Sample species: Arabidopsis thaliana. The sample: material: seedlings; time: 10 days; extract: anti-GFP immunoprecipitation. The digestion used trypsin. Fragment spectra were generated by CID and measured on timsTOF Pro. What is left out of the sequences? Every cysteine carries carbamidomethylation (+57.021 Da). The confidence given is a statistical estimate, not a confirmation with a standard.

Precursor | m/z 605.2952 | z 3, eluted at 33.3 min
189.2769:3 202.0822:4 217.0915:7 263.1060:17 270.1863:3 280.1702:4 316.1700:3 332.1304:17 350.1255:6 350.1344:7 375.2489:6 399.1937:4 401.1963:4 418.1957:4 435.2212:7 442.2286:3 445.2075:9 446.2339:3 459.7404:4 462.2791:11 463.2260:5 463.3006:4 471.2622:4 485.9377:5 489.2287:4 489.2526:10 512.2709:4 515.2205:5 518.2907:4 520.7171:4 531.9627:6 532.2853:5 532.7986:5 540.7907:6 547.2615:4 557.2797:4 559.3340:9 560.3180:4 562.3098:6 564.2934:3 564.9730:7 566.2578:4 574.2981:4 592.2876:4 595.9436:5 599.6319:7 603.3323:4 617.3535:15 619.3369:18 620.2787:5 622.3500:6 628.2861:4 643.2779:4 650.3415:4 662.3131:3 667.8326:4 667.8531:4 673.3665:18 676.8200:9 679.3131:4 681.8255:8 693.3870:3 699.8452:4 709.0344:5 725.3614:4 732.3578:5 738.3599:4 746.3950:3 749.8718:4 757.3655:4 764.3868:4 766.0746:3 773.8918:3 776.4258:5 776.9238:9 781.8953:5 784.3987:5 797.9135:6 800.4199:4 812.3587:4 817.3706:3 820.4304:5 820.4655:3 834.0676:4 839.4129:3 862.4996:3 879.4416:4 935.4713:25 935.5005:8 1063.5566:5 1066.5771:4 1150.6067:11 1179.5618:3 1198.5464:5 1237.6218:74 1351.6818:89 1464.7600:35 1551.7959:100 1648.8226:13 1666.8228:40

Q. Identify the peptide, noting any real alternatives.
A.
1) FDSINSSKDFGGPSLSR 99%

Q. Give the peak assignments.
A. [(202.08, "internal NS"), (263.11, "b2+"), (280.17, "y5++"), (332.13, "b3-H2O+"), (350.13, "b3+"), (418.20, "internal SSKD"), (445.21, "b4-H2O+"), (462.28, "y4+"), (463.23, "b4+"), (489.23, "b9-NH3++"), (532.29, "y10++"), (559.33, "y5+"), (599.63, "precursor-NH3+++"), (628.29, "b12++"), (667.83, "y13-NH3++"), (673.37, "y7+"), (676.82, "b13++"), (820.43, "y8+"), (879.44, "b8+"), (935.47, "y9+"), (1063.56, "y10+"), (1150.61, "y11+"), (1198.55, "b11+"), (1237.62, "y12+"), (1351.68, "y13+"), (1464.76, "y14+"), (1551.80, "y15+"), (1648.82, "y16-H2O+"), (1666.82, "y16+")]

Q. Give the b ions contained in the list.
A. b2, b3, b4, b8, b11, b12 and b13.

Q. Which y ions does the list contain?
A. y4, y5, y7, y8, y9, y10, y11, y12, y13, y14, y15 and y16.